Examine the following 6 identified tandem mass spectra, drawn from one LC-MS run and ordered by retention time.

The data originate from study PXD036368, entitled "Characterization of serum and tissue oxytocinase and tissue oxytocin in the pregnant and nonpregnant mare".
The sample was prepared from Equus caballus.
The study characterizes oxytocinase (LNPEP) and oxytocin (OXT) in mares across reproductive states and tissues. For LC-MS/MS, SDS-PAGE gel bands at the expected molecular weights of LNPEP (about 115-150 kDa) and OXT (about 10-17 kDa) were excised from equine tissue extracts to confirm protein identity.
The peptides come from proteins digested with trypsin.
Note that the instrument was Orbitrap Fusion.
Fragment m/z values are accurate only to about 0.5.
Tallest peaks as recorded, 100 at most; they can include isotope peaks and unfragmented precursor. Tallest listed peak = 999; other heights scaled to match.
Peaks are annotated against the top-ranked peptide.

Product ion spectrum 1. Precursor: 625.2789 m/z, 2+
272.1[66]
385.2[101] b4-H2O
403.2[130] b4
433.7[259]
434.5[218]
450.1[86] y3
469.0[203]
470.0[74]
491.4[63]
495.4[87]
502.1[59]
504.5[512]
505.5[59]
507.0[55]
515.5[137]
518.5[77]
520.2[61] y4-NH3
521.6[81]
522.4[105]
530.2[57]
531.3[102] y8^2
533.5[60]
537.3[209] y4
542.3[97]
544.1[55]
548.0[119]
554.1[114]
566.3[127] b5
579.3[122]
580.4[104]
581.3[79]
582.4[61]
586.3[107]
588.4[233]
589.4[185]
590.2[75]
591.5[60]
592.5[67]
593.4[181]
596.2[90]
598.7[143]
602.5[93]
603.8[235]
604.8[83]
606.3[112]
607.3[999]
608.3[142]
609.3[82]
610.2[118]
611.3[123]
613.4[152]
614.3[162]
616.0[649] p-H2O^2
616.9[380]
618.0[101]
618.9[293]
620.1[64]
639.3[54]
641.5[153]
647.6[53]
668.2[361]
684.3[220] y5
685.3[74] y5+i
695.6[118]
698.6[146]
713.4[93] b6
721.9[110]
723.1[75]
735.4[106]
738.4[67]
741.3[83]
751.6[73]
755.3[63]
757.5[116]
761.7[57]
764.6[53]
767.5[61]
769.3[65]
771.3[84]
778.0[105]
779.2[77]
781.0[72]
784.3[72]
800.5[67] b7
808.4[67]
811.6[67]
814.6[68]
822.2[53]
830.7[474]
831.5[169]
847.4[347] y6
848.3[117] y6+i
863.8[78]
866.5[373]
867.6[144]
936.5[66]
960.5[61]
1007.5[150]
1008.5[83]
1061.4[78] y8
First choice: STTIYFSC(+57.02)DR
Probability correct: 0.99
Not ruled out: nothing close

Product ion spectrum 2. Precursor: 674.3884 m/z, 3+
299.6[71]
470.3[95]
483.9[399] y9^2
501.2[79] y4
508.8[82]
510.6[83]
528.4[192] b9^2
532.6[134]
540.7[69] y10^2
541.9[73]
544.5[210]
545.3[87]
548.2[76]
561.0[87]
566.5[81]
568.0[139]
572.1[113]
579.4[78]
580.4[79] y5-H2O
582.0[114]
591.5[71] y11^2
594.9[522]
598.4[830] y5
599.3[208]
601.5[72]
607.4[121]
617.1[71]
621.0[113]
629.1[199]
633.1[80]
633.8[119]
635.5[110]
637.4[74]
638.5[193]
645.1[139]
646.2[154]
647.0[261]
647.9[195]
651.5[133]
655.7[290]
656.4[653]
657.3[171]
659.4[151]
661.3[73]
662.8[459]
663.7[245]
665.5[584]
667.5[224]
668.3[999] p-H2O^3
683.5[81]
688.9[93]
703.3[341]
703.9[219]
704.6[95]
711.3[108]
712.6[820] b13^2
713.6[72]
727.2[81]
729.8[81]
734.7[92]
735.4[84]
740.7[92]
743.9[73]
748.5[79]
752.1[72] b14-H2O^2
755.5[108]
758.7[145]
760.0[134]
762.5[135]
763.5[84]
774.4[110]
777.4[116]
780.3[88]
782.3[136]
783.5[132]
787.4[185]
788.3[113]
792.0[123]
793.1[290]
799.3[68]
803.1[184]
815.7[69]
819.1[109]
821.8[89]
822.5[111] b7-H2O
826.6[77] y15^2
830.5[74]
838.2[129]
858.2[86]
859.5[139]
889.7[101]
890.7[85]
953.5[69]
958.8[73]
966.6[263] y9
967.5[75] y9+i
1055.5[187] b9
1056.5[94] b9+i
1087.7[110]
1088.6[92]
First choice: KIQTQLQTNPSAIPVINR
Probability correct: 0.99
Not ruled out: nothing close

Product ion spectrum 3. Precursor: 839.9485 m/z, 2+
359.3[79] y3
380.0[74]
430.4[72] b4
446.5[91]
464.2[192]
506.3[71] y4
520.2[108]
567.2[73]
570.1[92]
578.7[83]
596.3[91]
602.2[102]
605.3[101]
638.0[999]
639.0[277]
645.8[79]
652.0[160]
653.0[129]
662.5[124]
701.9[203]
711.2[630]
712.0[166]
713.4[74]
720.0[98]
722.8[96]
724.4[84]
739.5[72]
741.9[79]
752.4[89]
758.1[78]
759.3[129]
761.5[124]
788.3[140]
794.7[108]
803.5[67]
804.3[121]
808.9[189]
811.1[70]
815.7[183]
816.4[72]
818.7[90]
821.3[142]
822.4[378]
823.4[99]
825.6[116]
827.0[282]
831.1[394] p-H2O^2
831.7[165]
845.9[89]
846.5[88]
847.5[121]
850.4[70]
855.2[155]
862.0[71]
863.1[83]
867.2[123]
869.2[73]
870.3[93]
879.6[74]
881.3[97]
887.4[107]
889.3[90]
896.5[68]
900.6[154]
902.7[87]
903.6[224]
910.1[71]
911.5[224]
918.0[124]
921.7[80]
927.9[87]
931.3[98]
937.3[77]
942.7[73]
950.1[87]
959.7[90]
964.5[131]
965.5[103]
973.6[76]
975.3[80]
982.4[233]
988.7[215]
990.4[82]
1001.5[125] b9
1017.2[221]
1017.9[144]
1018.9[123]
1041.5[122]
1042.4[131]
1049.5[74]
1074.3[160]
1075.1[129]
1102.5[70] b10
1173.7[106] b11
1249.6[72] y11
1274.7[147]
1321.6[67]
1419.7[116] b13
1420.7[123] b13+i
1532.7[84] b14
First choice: GRSEGNTWLTAFVLK
Probability correct: 0.90
Not ruled out: nothing close

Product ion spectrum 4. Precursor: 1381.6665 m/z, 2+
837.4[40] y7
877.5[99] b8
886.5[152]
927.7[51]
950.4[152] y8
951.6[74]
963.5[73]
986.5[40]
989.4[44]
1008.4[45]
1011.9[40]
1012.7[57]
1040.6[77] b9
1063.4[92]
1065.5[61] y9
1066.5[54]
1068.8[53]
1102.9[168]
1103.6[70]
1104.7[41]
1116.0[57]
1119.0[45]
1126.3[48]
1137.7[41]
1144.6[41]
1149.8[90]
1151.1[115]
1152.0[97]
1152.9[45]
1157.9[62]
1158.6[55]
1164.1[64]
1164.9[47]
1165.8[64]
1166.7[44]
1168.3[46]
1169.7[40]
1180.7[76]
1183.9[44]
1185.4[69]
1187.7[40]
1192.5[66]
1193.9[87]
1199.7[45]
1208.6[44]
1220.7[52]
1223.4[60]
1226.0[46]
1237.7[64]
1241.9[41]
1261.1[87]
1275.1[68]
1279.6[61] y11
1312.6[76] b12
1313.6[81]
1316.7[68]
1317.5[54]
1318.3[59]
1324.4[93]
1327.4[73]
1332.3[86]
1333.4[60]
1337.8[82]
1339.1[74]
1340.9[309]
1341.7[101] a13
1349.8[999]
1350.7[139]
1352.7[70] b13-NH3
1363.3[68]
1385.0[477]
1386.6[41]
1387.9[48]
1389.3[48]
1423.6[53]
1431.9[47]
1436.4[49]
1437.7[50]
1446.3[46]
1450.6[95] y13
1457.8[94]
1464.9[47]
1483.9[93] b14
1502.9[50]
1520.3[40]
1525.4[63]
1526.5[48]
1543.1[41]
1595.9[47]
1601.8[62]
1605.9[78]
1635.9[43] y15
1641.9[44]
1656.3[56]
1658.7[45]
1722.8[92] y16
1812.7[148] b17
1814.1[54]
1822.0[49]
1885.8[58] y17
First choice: IVALEVDHYSNAGNTLDLSEAIM(+15.99)DR
Probability correct: 0.99
Not ruled out: nothing close

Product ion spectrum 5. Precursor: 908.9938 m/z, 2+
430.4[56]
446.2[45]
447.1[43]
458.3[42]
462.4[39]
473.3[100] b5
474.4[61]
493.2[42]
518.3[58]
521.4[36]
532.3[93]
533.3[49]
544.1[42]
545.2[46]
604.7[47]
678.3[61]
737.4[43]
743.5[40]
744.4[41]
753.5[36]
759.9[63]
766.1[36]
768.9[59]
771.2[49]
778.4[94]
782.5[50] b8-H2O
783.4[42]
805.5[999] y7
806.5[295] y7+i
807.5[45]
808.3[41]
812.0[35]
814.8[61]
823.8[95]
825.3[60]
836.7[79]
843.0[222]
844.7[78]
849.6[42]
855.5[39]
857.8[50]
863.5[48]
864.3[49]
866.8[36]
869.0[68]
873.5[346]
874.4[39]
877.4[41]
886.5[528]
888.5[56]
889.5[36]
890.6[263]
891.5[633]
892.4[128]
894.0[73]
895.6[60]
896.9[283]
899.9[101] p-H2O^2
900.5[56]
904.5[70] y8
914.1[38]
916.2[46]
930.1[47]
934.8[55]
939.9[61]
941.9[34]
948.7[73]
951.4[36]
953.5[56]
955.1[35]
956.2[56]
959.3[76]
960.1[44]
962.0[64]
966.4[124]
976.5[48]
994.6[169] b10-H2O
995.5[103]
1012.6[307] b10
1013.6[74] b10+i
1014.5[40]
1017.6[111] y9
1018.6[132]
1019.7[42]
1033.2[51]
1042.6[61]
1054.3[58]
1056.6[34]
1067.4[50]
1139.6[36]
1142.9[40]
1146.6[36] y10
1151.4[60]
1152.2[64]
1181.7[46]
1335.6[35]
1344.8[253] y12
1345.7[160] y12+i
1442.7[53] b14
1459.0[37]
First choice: VASTNPTELVPYGLSLR
Probability correct: 0.99
Not ruled out: nothing close

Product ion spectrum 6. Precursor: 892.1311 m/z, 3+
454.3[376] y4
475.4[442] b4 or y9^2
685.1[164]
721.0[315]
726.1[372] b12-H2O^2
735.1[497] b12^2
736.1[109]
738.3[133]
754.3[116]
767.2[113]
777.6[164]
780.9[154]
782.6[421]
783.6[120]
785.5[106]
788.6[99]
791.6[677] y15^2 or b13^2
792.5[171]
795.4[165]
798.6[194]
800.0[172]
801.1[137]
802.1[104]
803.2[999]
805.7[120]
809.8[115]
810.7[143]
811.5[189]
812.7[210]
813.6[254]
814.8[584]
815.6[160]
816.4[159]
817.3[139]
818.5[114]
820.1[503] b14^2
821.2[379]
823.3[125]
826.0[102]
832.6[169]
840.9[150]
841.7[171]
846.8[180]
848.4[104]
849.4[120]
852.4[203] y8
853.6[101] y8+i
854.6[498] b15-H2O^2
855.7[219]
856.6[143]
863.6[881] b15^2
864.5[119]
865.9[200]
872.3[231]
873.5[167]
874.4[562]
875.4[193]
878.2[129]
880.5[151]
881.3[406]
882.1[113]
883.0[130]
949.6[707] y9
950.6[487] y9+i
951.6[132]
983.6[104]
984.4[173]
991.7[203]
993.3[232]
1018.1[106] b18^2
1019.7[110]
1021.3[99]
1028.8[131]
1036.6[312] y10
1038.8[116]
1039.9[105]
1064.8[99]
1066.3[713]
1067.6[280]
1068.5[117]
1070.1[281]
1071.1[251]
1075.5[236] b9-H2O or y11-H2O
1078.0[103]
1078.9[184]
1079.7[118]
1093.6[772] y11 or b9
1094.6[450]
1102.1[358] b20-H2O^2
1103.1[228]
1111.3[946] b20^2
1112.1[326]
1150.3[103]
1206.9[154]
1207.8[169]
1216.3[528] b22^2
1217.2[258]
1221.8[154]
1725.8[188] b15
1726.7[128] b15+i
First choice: TIPYSDRLFEM(+15.99)VLGSPPDSVPLPK
Probability correct: 0.95
Not ruled out: nothing close